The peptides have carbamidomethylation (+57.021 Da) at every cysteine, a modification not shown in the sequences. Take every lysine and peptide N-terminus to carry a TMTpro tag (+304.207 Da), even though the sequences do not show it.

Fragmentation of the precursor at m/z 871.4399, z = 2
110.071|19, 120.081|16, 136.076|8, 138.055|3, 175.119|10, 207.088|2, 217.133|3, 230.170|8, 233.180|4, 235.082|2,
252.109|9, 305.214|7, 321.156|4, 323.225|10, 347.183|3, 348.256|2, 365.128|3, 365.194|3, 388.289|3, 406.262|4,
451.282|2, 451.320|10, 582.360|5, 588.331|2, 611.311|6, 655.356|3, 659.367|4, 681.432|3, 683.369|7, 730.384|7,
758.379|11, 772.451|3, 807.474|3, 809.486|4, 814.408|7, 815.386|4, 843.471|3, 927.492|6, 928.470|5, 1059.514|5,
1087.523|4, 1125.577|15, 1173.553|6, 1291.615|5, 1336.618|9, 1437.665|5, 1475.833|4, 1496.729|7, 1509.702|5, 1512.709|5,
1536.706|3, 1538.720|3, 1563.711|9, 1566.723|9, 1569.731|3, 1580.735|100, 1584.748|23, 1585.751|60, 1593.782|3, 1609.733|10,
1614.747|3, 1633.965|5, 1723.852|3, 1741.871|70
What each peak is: 175.119 [y1 +R]; 655.356 [y5]; 815.386 [y6 +C]; 928.470 [y7 +L]; 1059.514 [y8 +M]; 1173.553 [y9 +N]; 1336.618 [y10 +Y]; 406.262 [b1 +T]; 683.369 [b3 +YN]; 814.408 [b4 +M]; 927.492 [b5 +L]; 1087.523 [b6 +C]; 1291.615 [b8 +FG]; 321.156 [y2-NH3]; 1741.871 [p]; 120.081 [Imm-F]; 136.076 [Imm-Y]; 305.214 [tag ion]
Proposed peptides:
1) TYNMLCFGIYR - 0.99
PTMs: only the fixed ones; Molecular formula: C73[13C]7H121N17[15N]2O20S2; Error: +0.0 ppm; Protein: Calcium-activated potassium channel subunit alpha-1 (Kcnma1, Q62976); Location: 1103-1113; Organism: Rattus norvegicus

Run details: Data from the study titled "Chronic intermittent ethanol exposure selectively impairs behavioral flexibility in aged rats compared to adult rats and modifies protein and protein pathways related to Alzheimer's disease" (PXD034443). Sample: Rattus norvegicus. Experimental condition: material: hippocampus; time: young adult (8 weeks old at start); tmt mix: ethanol gavage and water gavage rats; fraction: 19. Cleaved with trypsin. Instrument: Q Exactive HF.